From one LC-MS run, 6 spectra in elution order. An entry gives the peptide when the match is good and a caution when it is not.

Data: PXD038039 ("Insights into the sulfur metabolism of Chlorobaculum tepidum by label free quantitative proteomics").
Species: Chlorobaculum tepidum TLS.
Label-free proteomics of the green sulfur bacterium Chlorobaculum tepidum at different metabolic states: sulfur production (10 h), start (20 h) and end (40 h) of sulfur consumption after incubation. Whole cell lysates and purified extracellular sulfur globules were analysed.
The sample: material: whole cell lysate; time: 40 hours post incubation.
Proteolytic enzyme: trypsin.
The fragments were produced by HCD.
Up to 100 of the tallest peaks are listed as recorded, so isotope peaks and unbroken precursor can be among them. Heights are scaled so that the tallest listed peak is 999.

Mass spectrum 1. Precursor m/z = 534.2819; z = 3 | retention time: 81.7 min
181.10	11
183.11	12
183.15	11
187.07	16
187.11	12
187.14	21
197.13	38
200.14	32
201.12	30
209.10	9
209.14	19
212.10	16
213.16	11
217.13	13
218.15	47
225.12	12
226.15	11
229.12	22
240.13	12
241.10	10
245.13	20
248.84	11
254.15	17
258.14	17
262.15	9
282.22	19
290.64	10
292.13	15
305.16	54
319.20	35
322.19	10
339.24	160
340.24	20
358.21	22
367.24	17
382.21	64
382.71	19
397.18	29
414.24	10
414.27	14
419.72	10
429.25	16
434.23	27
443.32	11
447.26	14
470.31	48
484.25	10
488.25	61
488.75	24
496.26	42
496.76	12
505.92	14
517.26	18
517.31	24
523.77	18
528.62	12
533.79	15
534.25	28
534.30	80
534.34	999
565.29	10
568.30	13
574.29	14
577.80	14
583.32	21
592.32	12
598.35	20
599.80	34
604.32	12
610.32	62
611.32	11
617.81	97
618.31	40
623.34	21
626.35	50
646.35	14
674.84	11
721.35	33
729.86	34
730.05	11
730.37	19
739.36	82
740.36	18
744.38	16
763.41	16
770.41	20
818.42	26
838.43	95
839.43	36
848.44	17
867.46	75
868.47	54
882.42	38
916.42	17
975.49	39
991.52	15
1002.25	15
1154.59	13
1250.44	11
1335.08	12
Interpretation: GIT(-h2o)ISTAHVEYQTAK
Match probability: 80%
Neutral mass: 1599.824 Da
What each peak is: 197.13 (internal-IT(-h2o)); 200.14 (y(2)-H2O); 201.12 (y(2)-NH3); 209.10 (internal-AH); 218.15 (y(2)); 226.15 (a(3)); 229.12 (internal-VE); 254.15 (b(3)); 292.13 (internal-YQ); 319.20 (y(3)); 339.24 (a(4)); 340.24 (a(4) 13C); 367.24 (b(4)); 382.21 (b(8)++); 382.71 (b(8)++ 13C); 397.18 (internal-STAH); 419.72 (y(7)++); 429.25 (y(4)-H2O); 447.26 (y(4)); 488.25 (y(8)++); 488.75 (y(8)++ 13C); 496.26 (b(10)++); 496.76 (b(10)++ 13C); 523.77 (y(9)++); 565.29 (y(10)-H2O++); 574.29 (y(10)++); 577.80 (b(11)++); 598.35 (a(7)); 610.32 (y(5)); 611.32 (y(5) 13C); 617.81 (y(11)++); 618.31 (y(11)++ 13C); 626.35 (b(7)); 721.35 (y(6)-H2O); 739.36 (y(6)); 740.36 (y(6) 13C); 763.41 (b(8)); 838.43 (y(7)); 839.43 (y(7) 13C); 975.49 (y(8)); 991.52 (b(10)); 1154.59 (b(11))

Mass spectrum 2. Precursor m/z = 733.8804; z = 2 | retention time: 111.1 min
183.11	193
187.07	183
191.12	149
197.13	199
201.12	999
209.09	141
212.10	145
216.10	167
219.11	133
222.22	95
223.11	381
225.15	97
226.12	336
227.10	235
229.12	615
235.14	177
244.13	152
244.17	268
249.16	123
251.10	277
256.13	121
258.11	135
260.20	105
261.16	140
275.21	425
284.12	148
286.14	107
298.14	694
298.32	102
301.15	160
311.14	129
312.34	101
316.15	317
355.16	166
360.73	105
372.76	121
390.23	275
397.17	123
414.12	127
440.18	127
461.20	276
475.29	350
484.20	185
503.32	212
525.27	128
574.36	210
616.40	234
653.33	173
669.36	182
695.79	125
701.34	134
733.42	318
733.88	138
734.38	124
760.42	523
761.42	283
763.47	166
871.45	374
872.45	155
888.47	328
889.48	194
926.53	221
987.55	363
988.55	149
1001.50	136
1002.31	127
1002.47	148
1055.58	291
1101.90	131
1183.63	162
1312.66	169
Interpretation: GPEQEYFLIDKK
Match probability: 99%
Error: +0.6 ppm | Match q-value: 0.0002 | Neutral mass: 1465.746 Da
What each peak is: 256.13 (a(3)); 275.21 (y(2)); 284.12 (b(3)); 390.23 (y(3)); 503.32 (y(4)); 616.40 (y(5)); 733.88 (precursor++); 734.38 (precursor++ 13C); 763.47 (y(6)); 926.53 (y(7)); 1055.58 (y(8)); 1183.63 (y(9))
Looks chimeric with: DLSYVQGEVSQLK [z=2] - 229.12 (b(2)); 260.20 (y(2)); 316.15 (b(3)); 475.29 (y(4)); 574.36 (y(5)); 760.42 (y(7)); 888.47 (y(8)); 987.55 (y(9))

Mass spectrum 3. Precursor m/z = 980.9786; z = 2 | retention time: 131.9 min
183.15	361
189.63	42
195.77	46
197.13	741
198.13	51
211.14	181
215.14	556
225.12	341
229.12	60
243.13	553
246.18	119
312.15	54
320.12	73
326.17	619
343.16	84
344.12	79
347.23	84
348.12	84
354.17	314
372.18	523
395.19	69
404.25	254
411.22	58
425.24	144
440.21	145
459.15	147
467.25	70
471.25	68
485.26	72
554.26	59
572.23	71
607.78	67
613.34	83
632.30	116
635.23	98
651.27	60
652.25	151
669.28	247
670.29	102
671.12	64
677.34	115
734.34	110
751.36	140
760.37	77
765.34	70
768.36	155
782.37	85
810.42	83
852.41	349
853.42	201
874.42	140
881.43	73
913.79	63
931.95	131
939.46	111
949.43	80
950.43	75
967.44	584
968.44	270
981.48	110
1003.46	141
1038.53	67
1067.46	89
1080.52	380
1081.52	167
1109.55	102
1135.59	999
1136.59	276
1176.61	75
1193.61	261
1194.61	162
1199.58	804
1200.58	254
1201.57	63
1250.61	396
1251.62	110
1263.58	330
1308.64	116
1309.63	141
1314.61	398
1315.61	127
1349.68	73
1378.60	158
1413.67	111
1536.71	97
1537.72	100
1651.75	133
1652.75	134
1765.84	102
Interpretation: VPLDNNDLIDTW(diox)EGTVK
Match probability: 90%
Error: +0.0 ppm | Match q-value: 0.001 | Neutral mass: 1959.943 Da
What each peak is: 197.13 (b(2)); 198.13 (b(2) 13C); 246.18 (y(2)); 326.17 (internal-PLD); 343.16 (internal-LDN); 344.12 (internal-DNN); 347.23 (y(3)); 404.25 (y(4)); 425.24 (b(4)); 440.21 (internal-PLDN); 459.15 (internal-DNND); 554.26 (internal-PLDNN); 669.28 (internal-PLDNND); 670.29 (internal-PLDNND 13C); 734.34 (y(6)-NH3); 751.36 (y(6)); 768.36 (b(7)); 852.41 (y(7)); 853.42 (y(7) 13C); 881.43 (b(8)); 949.43 (y(8)-H2O); 950.43 (y(8)-H2O 13C); 967.44 (y(8)); 968.44 (y(8) 13C); 1080.52 (y(9)); 1081.52 (y(9) 13C); 1109.55 (b(10)); 1193.61 (y(10)); 1194.61 (y(10) 13C); 1308.64 (y(11)); 1309.63 (y(11) 13C); 1536.71 (y(13)); 1537.72 (y(13) 13C); 1651.75 (y(14)); 1652.75 (y(14) 13C)

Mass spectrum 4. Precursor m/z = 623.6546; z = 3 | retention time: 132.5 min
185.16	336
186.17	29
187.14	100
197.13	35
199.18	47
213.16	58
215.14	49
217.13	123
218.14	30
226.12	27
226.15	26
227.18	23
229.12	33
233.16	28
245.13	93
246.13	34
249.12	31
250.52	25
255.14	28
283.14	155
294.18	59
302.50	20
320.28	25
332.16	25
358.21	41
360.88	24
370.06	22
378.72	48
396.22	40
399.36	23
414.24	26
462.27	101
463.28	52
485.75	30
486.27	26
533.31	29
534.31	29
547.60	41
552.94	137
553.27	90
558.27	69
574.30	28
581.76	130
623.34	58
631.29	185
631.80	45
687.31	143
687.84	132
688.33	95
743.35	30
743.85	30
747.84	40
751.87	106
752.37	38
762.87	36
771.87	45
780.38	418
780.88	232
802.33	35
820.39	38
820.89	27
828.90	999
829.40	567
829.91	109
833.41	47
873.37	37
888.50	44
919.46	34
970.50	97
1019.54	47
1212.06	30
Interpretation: none found
Neutral mass: 1867.942 Da

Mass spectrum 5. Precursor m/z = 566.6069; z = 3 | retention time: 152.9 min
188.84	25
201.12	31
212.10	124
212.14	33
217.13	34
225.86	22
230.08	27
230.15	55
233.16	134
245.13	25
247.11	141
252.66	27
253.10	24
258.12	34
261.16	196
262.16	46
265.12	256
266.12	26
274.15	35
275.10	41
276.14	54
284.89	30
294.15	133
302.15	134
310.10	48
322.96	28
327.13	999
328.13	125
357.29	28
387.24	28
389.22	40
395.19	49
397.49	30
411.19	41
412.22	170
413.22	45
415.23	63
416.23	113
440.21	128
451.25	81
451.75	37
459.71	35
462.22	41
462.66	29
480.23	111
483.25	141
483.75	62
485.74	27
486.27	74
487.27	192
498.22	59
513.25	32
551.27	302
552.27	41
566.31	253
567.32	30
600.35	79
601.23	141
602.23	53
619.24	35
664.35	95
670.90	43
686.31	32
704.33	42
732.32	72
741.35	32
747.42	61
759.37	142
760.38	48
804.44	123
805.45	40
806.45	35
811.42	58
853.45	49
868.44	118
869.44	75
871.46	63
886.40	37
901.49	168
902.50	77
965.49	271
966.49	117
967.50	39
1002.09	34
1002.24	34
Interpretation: EYPNDIPGFLAWM(ox)K selected as M+1
Match probability: 98%
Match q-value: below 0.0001 | Neutral mass: 1696.799 Da (M+1 peak)
What each peak is: 230.15 (y(2)-CH4SO); 265.12 (a(2)); 266.12 (a(2) 13C); 275.10 (b(2)-H2O); 276.14 (y(4)++); 294.15 (y(2)); 302.15 (internal-PGF); 327.13 (internal-PND); 328.13 (internal-PND 13C); 389.22 (internal-GFLA); 415.23 (internal-IPGF); 416.23 (y(3)-CH4SO); 440.21 (internal-PNDI); 451.25 (y(8)-CH4SO++); 451.75 (y(8)-CH4SO++ 13C); 462.22 (y(3)-H2O); 480.23 (y(3)); 483.25 (y(8)++); 483.75 (y(8)++ 13C); 486.27 (internal-PGFLA); 487.27 (y(4)-CH4SO); 551.27 (y(4)); 552.27 (y(4) 13C); 600.35 (y(5)-CH4SO); 601.23 (b(5)-H2O); 602.23 (b(5)-H2O 13C); 619.24 (b(5)); 664.35 (y(5)); 704.33 (a(6)); 732.32 (b(6)); 747.42 (y(6)-CH4SO); 804.44 (y(7)-CH4SO); 805.45 (y(7)-CH4SO 13C); 806.45 (y(7)-CH4SO 13C2); 811.42 (y(6)); 868.44 (y(7)); 869.44 (y(7) 13C); 886.40 (b(8)); 901.49 (y(8)-CH4SO); 902.50 (y(8)-CH4SO 13C); 965.49 (y(8)); 966.49 (y(8) 13C); 967.50 (y(8) 13C2)

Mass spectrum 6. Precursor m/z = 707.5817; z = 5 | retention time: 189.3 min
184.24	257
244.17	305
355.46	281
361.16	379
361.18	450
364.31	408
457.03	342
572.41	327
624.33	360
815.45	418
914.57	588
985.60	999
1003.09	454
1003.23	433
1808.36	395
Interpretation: ILGTMLGGYNVKPM(ox)IDALSSADNAVAEAAALALKK selected as M+1
Match probability: 30%
Lower-ranked matches: ILGTM(ox)LGGYNVKPMIDALSSADNAVAEAAALALKK selected as M+1 (30%)
Neutral mass: 3532.872 Da (M+1 peak)
What each peak is (first sequence): 572.41 (y(5)); 815.45 (y(17)++); 914.57 (y(9)); 985.60 (y(10))